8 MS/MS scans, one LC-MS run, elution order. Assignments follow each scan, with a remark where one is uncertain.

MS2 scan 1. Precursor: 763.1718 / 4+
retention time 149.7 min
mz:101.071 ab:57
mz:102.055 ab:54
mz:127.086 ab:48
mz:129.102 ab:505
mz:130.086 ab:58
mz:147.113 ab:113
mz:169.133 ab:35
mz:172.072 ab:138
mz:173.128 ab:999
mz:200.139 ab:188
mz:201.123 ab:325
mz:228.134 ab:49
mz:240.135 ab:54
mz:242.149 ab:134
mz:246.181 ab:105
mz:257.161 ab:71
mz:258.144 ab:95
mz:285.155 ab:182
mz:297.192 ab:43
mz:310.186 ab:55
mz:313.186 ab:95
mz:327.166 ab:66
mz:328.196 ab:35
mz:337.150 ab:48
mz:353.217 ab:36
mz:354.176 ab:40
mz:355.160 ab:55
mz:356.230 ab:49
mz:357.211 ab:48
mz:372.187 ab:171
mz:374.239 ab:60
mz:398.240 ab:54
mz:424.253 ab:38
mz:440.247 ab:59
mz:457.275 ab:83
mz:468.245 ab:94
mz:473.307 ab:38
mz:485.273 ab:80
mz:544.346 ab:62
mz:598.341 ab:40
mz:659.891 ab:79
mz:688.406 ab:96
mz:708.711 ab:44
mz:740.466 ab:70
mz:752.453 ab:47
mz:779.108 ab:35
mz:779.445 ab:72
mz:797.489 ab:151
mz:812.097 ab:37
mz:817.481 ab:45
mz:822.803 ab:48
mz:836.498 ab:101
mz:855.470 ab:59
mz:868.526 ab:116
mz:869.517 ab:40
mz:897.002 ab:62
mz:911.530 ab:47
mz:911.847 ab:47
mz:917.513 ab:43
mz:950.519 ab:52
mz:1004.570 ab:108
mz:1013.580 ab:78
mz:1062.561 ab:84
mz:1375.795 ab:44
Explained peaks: 101.07 imm. Q; 129.10 y1-18; 130.09 y1-17; 147.11 y1; 172.07 internal GN; 173.13 a2; 200.14 internal AK; 201.12 b2; 228.13 internal NI; 240.14 b3-18; 242.15 internal LQ; 246.18 y2; 257.16 internal QK; 258.14 b3; 285.16 internal LGN; 297.19 internal AKP; 313.19 internal LQA; 328.20 internal QAK; 354.18 b4-18; 355.16 b4-17; 356.23 y3-18; 357.21 y3-17; 372.19 b4; 374.24 y3; 398.24 internal LGNI; 457.28 a5; 468.25 b5-17; 473.31 y4; 485.27 b5; 544.35 y5; 659.89 y13(2+); 688.41 y14(2+); 708.71 y21(3+); 740.47 y7; 752.45 y15(2+); 779.45 b8-18; 797.49 y8; 836.50 y17(2+); 855.47 y25(3+); 868.53 y9; 1013.58 y21-98(2+); 1062.56 y21(2+); 1375.80 y14
Best match: SLGNILQAKPTSS(ph)PAKGPPQKAGPVAVQVK selected as M+1 [70%]; else SLGNILQAKPTS(ph)SPAKGPPQKAGPVAVQVK selected as M+1 [20%]; else SLGNILQAKPT(ph)SSPAKGPPQKAGPVAVQVK selected as M+1 [10%]
These differ only in where the modification sits.

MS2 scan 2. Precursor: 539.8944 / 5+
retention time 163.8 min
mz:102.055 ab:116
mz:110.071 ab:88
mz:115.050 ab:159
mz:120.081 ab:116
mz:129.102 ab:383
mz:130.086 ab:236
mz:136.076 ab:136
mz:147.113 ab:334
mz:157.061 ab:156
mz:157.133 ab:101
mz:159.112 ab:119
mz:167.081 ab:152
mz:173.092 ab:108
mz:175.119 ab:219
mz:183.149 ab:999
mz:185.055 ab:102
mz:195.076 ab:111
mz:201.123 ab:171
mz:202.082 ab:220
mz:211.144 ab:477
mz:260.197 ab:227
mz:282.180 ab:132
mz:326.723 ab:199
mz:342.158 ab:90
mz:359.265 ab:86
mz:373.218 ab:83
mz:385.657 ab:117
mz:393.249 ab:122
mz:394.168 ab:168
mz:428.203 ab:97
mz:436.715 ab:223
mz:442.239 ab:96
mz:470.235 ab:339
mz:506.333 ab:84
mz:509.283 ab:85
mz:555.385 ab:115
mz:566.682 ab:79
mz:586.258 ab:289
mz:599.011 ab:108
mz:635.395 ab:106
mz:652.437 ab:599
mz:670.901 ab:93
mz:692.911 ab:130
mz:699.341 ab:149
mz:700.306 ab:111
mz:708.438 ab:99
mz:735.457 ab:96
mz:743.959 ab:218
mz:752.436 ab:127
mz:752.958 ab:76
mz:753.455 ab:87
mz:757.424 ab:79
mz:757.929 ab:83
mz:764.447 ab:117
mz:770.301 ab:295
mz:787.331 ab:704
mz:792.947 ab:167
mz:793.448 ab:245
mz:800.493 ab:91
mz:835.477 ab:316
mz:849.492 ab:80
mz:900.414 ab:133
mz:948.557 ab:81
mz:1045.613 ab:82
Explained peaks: 102.06 imm. E; 129.10 y1-18; 130.09 y1-17; 147.11 y1; 185.06 b2-17; 202.08 b2; 260.20 y2; 282.18 internal PLA; 326.72 y6(2+); 359.27 y3; 385.66 b7-17(2+); 393.25 internal PPVV; 394.17 b7(2+); 506.33 internal PPVVI; 555.39 y5; 599.01 y16(3+); 652.44 y6; 692.91 y12(2+); 708.44 y13-98(2+); 743.96 y14-98(2+); 757.42 y13(2+); 757.93 y13(2+) M+1; 770.30 b7-17; 787.33 b7; 792.95 y14(2+); 793.45 y14(2+) M+1; 800.49 y15-98(2+); 849.49 y15(2+); 900.41 b8
Best match: SNGREQDLPLAEAVRPKT(ph)PPVVIK selected as M+1 [99%]

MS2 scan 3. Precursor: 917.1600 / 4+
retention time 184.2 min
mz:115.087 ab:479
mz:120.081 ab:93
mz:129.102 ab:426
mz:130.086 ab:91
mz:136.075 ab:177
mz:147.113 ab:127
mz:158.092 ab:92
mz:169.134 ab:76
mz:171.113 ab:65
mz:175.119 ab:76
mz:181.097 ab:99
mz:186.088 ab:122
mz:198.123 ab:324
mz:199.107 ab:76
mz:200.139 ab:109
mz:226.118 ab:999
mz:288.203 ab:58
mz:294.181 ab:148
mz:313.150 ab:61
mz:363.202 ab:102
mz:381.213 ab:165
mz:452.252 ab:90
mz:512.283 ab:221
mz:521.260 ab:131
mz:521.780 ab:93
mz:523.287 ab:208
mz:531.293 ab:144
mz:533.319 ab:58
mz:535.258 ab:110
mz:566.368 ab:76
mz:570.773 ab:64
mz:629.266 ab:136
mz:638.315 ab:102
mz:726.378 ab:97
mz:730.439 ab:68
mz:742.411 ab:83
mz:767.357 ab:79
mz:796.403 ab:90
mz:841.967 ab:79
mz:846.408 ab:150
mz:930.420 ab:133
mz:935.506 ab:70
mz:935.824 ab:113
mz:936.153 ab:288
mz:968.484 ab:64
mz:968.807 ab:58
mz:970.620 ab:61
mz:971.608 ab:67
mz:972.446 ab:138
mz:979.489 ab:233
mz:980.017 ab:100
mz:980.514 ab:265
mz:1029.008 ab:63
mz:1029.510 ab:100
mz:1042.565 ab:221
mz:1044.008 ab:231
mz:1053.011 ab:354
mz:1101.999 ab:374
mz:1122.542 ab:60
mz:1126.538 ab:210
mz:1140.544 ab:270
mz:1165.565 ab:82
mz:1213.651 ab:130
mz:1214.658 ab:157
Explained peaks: 120.08 imm. F; 129.10 y1-18; 130.09 y1-17; 136.08 imm. Y; 147.11 y1; 200.14 b2; 294.18 y2; 363.20 y3-18; 381.21 y3; 452.25 y4; 512.28 b5-98; 523.29 y5; 535.26 b10-98(2+); 570.77 b11-98(2+); 629.27 internal PPVS(ph)PA; 638.32 y6; 726.38 internal PTEERL; 767.36 y7; 930.42 y8; 972.45 b9-98; 1053.01 y19-98(2+); 1102.00 y19(2+); 1126.54 y10; 1140.54 b11-98; 1165.57 y21-98(2+)
Best match: AKTQT(ph)PPVS(ph)PAPQPTEERLPSS(ph)PVYEDAASFK [60%]; else AKTQT(ph)PPVS(ph)PAPQPTEERLPS(ph)SPVYEDAASFK [15%]; else AKT(ph)QTPPVS(ph)PAPQPTEERLPSS(ph)PVYEDAASFK [10%]; else something unlisted [15%]
These differ only in where the modification sits.

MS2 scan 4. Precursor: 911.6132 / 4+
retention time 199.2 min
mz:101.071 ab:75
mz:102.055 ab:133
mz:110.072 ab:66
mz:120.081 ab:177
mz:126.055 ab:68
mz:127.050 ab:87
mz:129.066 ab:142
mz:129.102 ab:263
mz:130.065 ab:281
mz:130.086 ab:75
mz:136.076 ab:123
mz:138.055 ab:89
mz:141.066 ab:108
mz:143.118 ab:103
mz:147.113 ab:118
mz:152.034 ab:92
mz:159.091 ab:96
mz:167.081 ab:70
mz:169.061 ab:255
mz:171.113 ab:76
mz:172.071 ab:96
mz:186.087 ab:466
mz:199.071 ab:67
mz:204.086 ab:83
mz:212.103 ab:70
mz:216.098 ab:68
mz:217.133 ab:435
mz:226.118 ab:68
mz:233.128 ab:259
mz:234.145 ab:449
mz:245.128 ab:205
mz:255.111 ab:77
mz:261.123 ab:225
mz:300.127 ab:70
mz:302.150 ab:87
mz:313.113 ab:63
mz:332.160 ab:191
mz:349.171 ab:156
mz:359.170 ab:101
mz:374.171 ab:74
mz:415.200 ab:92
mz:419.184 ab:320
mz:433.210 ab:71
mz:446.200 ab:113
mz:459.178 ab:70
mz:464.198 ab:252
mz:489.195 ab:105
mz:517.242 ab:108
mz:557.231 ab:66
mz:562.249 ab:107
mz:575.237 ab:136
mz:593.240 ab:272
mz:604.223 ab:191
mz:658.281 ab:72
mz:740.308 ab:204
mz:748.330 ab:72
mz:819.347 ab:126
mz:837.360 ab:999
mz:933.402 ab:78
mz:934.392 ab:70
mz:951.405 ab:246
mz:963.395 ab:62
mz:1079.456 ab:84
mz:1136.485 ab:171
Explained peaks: 101.07 imm. Q; 102.06 imm. E; 120.08 imm. F; 129.07 internal GA; 129.10 y1-18; 130.09 y1-17; 136.08 imm. Y; 147.11 y1; 159.09 imm. W; 169.06 b2-17; 172.07 internal GN; 186.09 b2; 212.10 internal NP; 216.10 internal TN; 217.13 internal PF-28; 226.12 internal QP; 233.13 internal PY-28; 234.15 y2; 245.13 internal PF; 261.12 internal PY; 300.13 internal NGGA; 302.15 internal PFG; 332.16 internal PYA; 349.17 y3; 359.17 internal NPF; 374.17 internal PFE; 419.18 y7(2+); 433.21 internal PYAT; 446.20 b4; 464.20 y4; 489.20 internal PFED; 517.24 b5; 562.25 internal PYATE; 575.24 y5-18; 593.24 y5; 604.22 internal PFEDD; 740.31 y6; 748.33 internal PYATEW; 819.35 y7-18; 837.36 y7; 933.40 b8; 951.41 y8; 1079.46 y10; 1136.49 y11
Best match: GQPYATEWS(ph)DDESGNPFGGSETNGGANPFEDDSK selected as M+1 [35%]; else GQPYATEWSDDES(ph)GNPFGGSETNGGANPFEDDSK selected as M+1 [30%]; else GQPYAT(ph)EWSDDESGNPFGGSETNGGANPFEDDSK selected as M+1 [10%]; else GQPYATEWSDDESGNPFGGS(ph)ETNGGANPFEDDSK selected as M+1 [5%]; else something unlisted [20%]
These differ only in where the modification sits.

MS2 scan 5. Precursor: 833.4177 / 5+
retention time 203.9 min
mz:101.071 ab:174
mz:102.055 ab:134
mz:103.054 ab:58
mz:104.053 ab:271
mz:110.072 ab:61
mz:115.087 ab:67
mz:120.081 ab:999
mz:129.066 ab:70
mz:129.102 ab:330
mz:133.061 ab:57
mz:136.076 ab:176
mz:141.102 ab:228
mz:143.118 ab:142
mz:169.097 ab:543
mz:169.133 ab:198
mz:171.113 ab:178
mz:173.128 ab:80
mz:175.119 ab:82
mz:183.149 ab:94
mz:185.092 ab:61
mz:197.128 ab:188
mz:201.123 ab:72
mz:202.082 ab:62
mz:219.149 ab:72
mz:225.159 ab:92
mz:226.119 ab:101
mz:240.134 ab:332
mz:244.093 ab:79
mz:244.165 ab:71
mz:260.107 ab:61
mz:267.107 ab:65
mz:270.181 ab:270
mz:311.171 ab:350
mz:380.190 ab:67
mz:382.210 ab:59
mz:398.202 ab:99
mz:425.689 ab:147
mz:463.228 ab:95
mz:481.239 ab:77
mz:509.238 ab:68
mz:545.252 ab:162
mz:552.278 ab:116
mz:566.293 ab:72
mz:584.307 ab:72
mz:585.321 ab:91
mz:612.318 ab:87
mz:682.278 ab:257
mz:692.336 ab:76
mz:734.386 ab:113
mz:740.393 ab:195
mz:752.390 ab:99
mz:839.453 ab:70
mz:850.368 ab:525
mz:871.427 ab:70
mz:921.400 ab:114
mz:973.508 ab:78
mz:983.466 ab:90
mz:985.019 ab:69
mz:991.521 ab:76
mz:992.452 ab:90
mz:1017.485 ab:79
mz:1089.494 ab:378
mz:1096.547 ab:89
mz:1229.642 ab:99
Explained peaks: 101.07 imm. Q; 104.05 imm. M; 120.08 imm. F; 129.10 y1-18; 141.10 internal AP-28; 143.12 a2; 169.10 internal AP; 169.13 internal PV-28; 171.11 b2; 173.13 internal IS-28; 185.09 internal PS; 197.13 internal PV; 201.12 internal IS; 202.08 internal NS; 240.13 internal APA; 244.09 internal DQ; 244.17 y2; 260.11 internal MQ; 270.18 b3; 311.17 internal PVN; 382.21 internal APVN; 398.20 internal PVNS; 425.69 y8(2+); 545.25 y11(2+); 584.31 y6-98; 682.28 y6; 752.39 y8-98; 850.37 y8; 921.40 y9; 985.02 b18(2+); 991.52 y11-98; 992.45 y10; 1017.49 b9; 1089.49 y11; 1229.64 b11
Best match: GLVMQC(cam)SQLLVKPISADQMFVSAPVNSTAPAAPAPSSS(ph)PK selected as M+1 [60%]; else GLVMQC(cam)SQLLVKPISADQMFVSAPVNSTAPAAPAPSS(ph)SPK selected as M+1 [15%]; else GLVMQC(cam)SQLLVKPISADQMFVSAPVNSTAPAAPAPS(ph)SSPK selected as M+1 [15%]
These differ only in where the modification sits.

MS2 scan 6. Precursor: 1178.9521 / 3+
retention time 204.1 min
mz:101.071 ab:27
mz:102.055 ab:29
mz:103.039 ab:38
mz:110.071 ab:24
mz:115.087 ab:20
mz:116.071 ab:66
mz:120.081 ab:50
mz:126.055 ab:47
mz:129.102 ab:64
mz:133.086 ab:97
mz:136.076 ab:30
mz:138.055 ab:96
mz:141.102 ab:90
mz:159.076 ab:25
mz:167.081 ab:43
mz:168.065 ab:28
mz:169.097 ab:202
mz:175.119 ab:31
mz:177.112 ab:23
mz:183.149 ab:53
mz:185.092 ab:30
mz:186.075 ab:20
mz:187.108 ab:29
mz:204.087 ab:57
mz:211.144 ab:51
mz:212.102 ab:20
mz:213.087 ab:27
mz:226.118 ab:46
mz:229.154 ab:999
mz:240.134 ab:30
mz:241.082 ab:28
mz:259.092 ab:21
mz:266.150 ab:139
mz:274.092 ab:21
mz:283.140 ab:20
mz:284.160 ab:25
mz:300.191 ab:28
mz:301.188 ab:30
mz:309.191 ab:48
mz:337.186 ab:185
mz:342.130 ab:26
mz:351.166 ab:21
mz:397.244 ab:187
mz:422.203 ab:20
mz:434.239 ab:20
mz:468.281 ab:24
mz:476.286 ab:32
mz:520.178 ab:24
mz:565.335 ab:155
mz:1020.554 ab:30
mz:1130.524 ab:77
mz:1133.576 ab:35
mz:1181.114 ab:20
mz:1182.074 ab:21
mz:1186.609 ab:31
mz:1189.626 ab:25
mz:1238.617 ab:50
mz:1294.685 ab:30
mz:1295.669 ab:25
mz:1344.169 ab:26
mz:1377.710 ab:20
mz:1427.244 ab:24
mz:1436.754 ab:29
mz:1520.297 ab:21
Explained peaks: 101.07 imm. Q; 102.06 imm. E; 110.07 imm. H; 141.10 internal PA-28; 167.08 internal PS-18; 169.10 internal PA; 185.09 internal PS; 187.11 internal SV; 211.14 y2-18; 229.15 y2; 240.13 internal APA; 266.15 internal PAP; 284.16 internal PSV; 300.19 y3; 337.19 internal PAPA; 397.24 y4; 434.24 internal PAPAP; 468.28 y5; 565.34 y6; 1020.55 b8; 1182.07 b21(2+); 1189.63 b22-98(2+); 1238.62 b22(2+); 1294.69 b24-98(2+)
Best match: LEQLDHRKPSPAQAAET(ph)PALELPLPSVPAPAPL selected as M+1 [70%]; else LEQLDHRKPS(ph)PAQAAETPALELPLPSVPAPAPL selected as M+1 [15%]
These differ only in where the modification sits.

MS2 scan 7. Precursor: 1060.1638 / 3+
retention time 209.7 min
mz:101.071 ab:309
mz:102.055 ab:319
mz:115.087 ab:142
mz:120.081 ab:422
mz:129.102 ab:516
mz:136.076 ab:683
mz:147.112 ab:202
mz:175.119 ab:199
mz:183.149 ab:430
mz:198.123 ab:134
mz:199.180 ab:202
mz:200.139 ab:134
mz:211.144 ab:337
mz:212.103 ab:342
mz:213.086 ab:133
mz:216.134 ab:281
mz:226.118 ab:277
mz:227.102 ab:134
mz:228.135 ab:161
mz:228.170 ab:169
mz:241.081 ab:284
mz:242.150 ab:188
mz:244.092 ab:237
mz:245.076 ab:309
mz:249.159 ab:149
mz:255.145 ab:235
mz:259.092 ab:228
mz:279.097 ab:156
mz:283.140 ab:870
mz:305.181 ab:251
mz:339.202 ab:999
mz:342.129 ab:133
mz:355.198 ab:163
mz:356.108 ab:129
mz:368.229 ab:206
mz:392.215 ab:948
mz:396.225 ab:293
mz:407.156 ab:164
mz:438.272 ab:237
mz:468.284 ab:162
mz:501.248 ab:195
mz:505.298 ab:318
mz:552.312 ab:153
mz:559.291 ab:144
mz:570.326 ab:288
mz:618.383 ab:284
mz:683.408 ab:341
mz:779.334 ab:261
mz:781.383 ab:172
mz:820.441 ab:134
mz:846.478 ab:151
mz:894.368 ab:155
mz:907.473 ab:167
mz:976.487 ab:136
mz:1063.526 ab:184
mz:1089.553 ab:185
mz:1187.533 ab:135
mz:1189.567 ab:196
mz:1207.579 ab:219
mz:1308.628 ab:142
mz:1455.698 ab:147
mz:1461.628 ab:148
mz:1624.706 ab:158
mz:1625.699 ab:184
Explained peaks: 101.07 imm. Q; 120.08 imm. F; 129.10 y1-18; 136.08 imm. Y; 147.11 y1; 198.12 b2-18; 216.13 b2; 305.18 y3; 339.20 internal QPL; 392.22 y4; 407.16 internal YDQ; 438.27 internal PLQV; 505.30 y5; 570.33 b6-98; 618.38 y6; 683.41 b7-98; 781.38 b7; 820.44 y8; 846.48 b8-98; 907.47 y9; 976.49 y10-98; 1063.53 y11-98; 1089.55 b10-98; 1187.53 b10; 1207.58 y13-98; 1308.63 y14-98; 1455.70 y15-98
Best match: SKSAT(ph)LLYDQPLQVFTGSSS(ph)SSDLISGTK selected as M+1 [30%]; else S(ph)KSATLLYDQPLQVFTGSSS(ph)SSDLISGTK selected as M+1 [25%]; else SKS(ph)ATLLYDQPLQVFTGSSS(ph)SSDLISGTK selected as M+1 [20%]; else SKSAT(ph)LLYDQPLQVFTGSS(ph)SSSDLISGTK selected as M+1 [5%]; else something unlisted [20%]
These differ only in where the modification sits.

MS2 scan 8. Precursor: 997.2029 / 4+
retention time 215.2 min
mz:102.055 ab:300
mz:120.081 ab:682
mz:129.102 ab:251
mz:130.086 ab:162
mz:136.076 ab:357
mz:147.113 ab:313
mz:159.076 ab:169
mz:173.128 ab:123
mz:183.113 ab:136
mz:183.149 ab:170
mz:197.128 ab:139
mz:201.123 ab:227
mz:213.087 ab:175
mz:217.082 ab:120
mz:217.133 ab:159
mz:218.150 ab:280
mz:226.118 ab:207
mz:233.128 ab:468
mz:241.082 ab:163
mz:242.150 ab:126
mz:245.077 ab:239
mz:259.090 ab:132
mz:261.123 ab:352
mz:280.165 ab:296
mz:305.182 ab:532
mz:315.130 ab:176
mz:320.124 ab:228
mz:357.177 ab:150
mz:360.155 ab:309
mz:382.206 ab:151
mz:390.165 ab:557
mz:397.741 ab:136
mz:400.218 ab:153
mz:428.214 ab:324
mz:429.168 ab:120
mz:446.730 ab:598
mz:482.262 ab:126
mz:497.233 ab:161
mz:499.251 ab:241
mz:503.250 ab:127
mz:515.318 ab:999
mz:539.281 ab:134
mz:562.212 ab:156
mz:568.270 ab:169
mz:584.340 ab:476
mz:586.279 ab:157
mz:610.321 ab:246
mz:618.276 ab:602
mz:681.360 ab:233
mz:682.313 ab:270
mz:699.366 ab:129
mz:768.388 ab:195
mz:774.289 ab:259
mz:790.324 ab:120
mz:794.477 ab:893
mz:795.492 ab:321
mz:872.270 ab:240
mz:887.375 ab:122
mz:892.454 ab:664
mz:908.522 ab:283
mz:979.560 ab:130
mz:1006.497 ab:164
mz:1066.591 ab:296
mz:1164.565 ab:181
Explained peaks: 102.06 imm. E; 120.08 imm. F; 129.10 y1-18; 130.09 y1-17; 136.08 imm. Y; 147.11 y1; 159.08 a2; 201.12 y2-17; 213.09 internal DP; 217.08 internal SE; 218.15 y2; 233.13 internal PY-28; 241.08 internal EE-18; 242.15 internal IGA; 259.09 internal EE; 261.12 internal PY; 305.18 y3; 320.12 internal FGD; 357.18 b4; 360.16 internal DPF; 390.17 internal PYE; 397.74 y8-98(2+); 400.22 a5; 428.21 b5; 446.73 y8(2+); 499.25 b6; 503.25 internal PYEL; 515.32 y5; 568.27 b7-18; 584.34 y6-98; 586.28 b7; 618.28 internal PYELD; 681.36 b8-18; 682.31 y6; 699.37 b8; 768.39 b9-18; 794.48 y8-98; 892.45 y8; 908.52 y9-98; 979.56 y10-98; 1006.50 y9; 1066.59 y11-98; 1164.57 y11
Best match: ADIGAASLSLFGDPYELDPFDS(ph)SEELSANPLS(ph)PLSAK selected as M+2 [30%]; else ADIGAASLSLFGDPYELDPFDSS(ph)EELSANPLS(ph)PLSAK selected as M+2 [30%]; else ADIGAASLS(ph)LFGDPYELDPFDSSEELSANPLS(ph)PLSAK selected as M+2 [15%]; else ADIGAASLSLFGDPY(ph)ELDPFDSSEELSANPLS(ph)PLSAK selected as M+2 [10%]
These differ only in where the modification sits.

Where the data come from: The origin of the sample is Homo sapiens. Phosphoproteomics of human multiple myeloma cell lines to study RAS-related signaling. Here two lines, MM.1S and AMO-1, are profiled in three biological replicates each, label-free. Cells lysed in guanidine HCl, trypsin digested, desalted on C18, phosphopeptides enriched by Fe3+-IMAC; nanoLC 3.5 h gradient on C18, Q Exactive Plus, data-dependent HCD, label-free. Experimental condition: health: multiple myeloma; strain: AMO-1; extract: phosphopeptide enrichment (Fe3+-IMAC). The peptides result from digestion with trypsin. Instrument: Q Exactive Plus; fragmentation: HCD.